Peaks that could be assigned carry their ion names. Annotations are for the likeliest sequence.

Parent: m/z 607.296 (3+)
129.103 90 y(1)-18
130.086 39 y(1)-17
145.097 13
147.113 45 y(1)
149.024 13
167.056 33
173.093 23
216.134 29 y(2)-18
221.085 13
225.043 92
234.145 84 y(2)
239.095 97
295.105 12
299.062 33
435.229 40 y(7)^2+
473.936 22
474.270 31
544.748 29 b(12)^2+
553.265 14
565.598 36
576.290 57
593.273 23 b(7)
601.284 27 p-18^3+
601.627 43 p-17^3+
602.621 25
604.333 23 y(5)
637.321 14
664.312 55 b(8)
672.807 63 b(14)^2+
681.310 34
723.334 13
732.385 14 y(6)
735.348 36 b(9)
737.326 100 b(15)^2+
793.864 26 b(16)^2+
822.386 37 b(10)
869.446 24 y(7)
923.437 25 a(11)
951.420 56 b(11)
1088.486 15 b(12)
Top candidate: [-17.0265]-QGGRGPGAASEHQQEISK
ID confidence: secure
Calculated monoisotopic mass: 1818.8609 Da; Intensity explained: 62%; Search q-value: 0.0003; Neutral mass: 1818.866 Da

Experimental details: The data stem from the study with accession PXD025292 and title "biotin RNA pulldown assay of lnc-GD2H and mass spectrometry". Organism of origin: Mus musculus. Recorded for this sample: strain: C2C12; material: myoblast cell protein extract; treatment: biotinylated lnc-GD2H RNA pulldown; extract: streptavidin RNA pulldown, excised gel band. Cleaved with trypsin. Spectra were acquired on Q Exactive.